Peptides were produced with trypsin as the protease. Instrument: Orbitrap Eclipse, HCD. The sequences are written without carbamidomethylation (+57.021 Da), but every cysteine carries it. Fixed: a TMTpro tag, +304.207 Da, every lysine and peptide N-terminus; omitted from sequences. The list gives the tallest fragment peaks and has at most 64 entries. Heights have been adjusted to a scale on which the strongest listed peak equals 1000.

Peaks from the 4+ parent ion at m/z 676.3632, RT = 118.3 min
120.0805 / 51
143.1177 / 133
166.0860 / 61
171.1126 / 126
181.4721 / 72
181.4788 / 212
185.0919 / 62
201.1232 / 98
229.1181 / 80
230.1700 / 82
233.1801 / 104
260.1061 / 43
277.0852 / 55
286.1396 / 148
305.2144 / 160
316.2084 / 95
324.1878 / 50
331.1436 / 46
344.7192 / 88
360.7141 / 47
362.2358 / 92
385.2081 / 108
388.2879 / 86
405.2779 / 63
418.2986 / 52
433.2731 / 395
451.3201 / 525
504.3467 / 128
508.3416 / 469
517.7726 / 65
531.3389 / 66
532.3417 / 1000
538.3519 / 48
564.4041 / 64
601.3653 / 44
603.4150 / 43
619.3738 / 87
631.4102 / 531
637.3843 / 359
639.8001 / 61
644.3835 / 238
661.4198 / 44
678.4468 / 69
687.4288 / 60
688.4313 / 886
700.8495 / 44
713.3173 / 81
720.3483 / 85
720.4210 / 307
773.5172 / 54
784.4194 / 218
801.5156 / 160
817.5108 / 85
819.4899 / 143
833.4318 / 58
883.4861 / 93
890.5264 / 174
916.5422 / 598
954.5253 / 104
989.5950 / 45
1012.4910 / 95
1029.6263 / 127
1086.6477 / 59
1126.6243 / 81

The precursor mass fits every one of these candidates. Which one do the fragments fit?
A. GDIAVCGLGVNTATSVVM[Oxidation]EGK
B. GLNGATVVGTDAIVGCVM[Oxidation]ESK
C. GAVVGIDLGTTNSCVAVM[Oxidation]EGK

C, GAVVGIDLGTTNSCVAVM[Oxidation]EGK.

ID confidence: very strong
Peak labels: internal AV-CO (143.1177), internal AV (171.1126), internal ID-CO (201.1232), internal ID (229.1181), internal CV (260.1061), internal M[Oxidation]E (277.0852), internal GID (286.1396), tag ion (305.2144), internal CVA (331.1436), b1 (362.2358), internal VGID (385.2081), a2 (405.2779), b2 (433.2731), y1 (451.3201), a3 (504.3467), y2 (508.3416), b3 (532.3417), a4 (603.4150), y3-H2O (619.3738), b4 (631.4102), y3 (637.3843), b5 (688.4313), y4-CH4SO (720.4210), a6 (773.5172), y4 (784.4194), b6 (801.5156), y5-CH4SO (819.4899), y5 (883.4861), y6-CH4SO (890.5264), b7 (916.5422), y6 (954.5253), y7-CH4SO (989.5950), b8 (1029.6263), b9 (1086.6477)